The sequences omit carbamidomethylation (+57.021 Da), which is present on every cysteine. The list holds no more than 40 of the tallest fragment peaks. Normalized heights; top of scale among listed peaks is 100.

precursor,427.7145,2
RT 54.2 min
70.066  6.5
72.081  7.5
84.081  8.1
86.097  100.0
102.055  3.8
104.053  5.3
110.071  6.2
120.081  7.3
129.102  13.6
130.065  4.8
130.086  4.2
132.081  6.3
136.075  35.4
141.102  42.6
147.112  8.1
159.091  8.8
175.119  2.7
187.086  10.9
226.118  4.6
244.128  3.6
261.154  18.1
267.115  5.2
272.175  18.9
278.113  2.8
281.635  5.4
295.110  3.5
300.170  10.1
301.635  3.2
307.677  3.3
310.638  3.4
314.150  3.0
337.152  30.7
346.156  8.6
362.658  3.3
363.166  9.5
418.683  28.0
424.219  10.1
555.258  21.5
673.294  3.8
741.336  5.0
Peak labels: 84.081 is imm. K-NH3; 86.097 is imm. L/I; 104.053 is imm. M; 129.102 is y(1)-H2O; 130.086 is y(1)-NH3; 136.075 is imm. Y; 147.112 is y(1); 159.091 is imm. W; 244.128 is y(2)-NH3; 261.154 is y(2); 267.115 is internal MY-CO; 272.175 is a(2); 278.113 is internal YN; 295.110 is internal MY; 300.170 is b(2); 362.658 is y(5)-NH3++; 424.219 is y(3); 555.258 is y(4); 741.336 is y(5)
Candidate: LWMYNK, high
Calculated monoisotopic mass: 853.4156 Da | Precursor mass error: -1.4 ppm | Bonds covered: 5 of 5 | Species: Homo sapiens | Precursor neutral mass: 853.414 Da | Stretches of unproven order: none

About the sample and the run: Biological source: Homo sapiens. Experimental condition: strain: K562; treatment: none (nuclear proteome); extract: nuclear extract, FASP digest; method: label-free, SAX fractionation; fraction: SAX pH 5. The enzyme used for digestion was trypsin. Spectra were acquired by HCD fragmentation.